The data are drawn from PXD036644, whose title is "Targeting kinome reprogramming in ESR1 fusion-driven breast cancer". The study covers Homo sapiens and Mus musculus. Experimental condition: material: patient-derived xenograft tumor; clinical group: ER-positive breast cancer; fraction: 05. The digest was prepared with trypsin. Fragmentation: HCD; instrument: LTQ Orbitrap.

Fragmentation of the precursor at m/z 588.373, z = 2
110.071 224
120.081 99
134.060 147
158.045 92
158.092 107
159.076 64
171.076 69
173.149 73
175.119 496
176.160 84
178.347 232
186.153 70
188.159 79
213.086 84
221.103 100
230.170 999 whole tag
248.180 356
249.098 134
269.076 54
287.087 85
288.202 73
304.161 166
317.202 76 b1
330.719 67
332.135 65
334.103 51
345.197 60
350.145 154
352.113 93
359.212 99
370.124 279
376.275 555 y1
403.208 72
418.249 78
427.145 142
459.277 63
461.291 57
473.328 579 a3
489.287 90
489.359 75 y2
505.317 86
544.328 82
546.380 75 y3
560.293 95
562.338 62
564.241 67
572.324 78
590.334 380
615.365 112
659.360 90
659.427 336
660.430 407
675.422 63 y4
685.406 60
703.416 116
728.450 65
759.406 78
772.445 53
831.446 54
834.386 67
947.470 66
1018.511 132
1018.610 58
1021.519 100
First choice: [+229.1629]-SALEGLK[+229.1629]
How sure: likely, 75%
Runners-up: [+229.1629]-SAIEGIK[+229.1629] (unlikely, 10%)
The I/L forms fit the peaks equally well.
Neutral mass: 1174.731 Da